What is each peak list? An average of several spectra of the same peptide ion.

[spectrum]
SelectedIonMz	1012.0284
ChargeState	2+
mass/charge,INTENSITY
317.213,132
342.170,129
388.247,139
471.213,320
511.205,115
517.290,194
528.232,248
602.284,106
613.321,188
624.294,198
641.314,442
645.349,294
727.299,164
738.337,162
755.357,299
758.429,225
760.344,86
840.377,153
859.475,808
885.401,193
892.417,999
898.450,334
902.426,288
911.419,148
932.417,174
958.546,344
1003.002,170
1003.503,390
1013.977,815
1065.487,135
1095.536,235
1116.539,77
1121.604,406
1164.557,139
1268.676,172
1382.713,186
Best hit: NINEGLNFYVTLQEAIGK
How sure: firm, 99%
Alternatives: none
Mods: none; Chemical formula: C91H143N23O29; Calculated mass: 2022.0422 Da; Cleavages seen: 14 of 17
Interpreted peaks: {"y(8)+": 859.475, "b(6)+": 641.314, "y(10)+": 1121.604, "precursor-NH3++": 1003.503, "y(9)+": 958.546, "y(16)++": 898.450, "b(4)+": 471.213, "b(7)+": 755.357, "y(6)+": 645.349, "b(8)+": 902.426, "b(5)+": 528.232, "y(7)+": 758.429, "b(6)-NH3+": 624.294, "y(5)+": 517.290, "b(8)-NH3+": 885.401, "a(6)+": 613.321, "y(12)+": 1382.713, "y(11)+": 1268.676, "precursor-H2O++": 1003.002, "b(7)-NH3+": 738.337, "y(4)+": 388.247, "b(10)+": 1164.557, "b(9)+": 1065.487, "y(3)+": 317.213, "b(3)+": 342.170, "b(5)-NH3+": 511.205}

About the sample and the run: Origin (species): Zea mays. Frag. method: CID.